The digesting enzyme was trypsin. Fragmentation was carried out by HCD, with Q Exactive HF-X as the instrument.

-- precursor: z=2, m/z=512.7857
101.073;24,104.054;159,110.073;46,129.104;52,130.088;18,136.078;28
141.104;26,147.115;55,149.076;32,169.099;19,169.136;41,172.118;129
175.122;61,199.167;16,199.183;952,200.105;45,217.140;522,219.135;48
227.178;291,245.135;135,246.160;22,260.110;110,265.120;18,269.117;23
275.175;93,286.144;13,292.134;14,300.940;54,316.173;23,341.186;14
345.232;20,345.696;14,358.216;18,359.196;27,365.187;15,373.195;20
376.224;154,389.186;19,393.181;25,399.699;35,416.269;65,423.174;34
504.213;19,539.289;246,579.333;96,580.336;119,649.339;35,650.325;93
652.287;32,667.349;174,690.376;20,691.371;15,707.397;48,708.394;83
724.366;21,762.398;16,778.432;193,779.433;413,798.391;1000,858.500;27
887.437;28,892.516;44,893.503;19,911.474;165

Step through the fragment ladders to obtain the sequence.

Precursor m/z 512.7857 at 2+ works out to 1023.557 Da neutral mass.

From the C-terminus, the y series, with water plus one proton (19.018) as its origin:
y1 147.115: +128.097 = K
y(n) 275.175: +128.060 = possibly Q, or A + G
y(n) 376.224: +101.049 = T
y(n) 539.289: +163.065 = Y
y(n) 667.349: +128.060 = Q
y(n) 798.391: +131.042 = M
y(n) 911.474: +113.083 = L/I
Step from the last y ion to MH+: 113.09 = L/I

b fragments, read from the N-terminus, starting with one proton (1.007):
b2 227.178: +226.171 = a gap consistent with L/I + L/I
b3 358.216: +131.038 = M

From these steps alone: LLMQYT{128.060}K. L stands for leucine or isoleucine, which have the same mass.

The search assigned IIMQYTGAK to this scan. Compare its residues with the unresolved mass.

- GA: calculated 128.059, observed 128.060
The peptide's calculated mass is 1023.542 Da.

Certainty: 0.99
Fragment assignments: 147.115 y1+ +K; 275.175 y3+ +GA; 376.224 y4+ +T; 539.289 y5+ +Y; 667.349 y6+ +Q; 798.391 y7+ +M; 399.699 y7++; 911.474 y8+ +I; 227.178 b2+ +II; 358.216 b3+ +M; 129.104 y1-H2O+; 130.088 y1-NH3+; 359.196 y4-NH3+; 650.325 y6-NH3+; 199.183 a2+; 217.140 internal IM-CO; 245.135 internal IM; 260.110 internal MQ; 265.120 internal YT; 292.134 internal QY; 373.195 internal IMQ; 393.181 internal QYT; 423.174 internal MQY; 101.073 immonium Q; 104.054 immonium M; 136.078 immonium Y